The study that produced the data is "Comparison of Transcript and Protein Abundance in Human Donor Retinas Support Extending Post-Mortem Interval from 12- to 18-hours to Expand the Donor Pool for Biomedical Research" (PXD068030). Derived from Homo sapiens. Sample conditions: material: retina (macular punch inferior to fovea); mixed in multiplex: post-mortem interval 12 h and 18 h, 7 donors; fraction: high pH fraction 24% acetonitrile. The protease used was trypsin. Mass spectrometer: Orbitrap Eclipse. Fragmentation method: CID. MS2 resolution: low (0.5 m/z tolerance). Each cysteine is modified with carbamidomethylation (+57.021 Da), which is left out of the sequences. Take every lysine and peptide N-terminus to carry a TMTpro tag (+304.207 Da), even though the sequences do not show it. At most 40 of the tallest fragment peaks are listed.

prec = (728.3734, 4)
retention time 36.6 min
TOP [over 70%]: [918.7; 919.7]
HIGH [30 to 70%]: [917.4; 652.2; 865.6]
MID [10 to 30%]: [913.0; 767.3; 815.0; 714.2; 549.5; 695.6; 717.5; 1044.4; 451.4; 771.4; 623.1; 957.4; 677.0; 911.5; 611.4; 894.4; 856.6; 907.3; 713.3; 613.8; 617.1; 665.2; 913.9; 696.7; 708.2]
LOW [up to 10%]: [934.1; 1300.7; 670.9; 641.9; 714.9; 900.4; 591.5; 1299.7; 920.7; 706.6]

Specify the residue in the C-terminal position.
K = lysine.

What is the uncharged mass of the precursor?
The expression (m/z − 1.00728) × 4 evaluates to 2909.464 Da.

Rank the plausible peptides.
KEACPTGLYTHSGECCK
P(correct): 99%

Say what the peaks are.
451.4 is y1, 549.5 is b4++, 591.5 is y7++, 611.4 is y2, 641.9 is y8++, 652.2 is b12+++, 714.2 is b14+++ or y9-H2O++, 771.4 is y3, 815.0 is b9++, 856.6 is b10-H2O++, 865.6 is b10++, 900.4 is y4, 907.3 is y13++, 934.1 is b11++, 957.4 is y5, 1044.4 is y6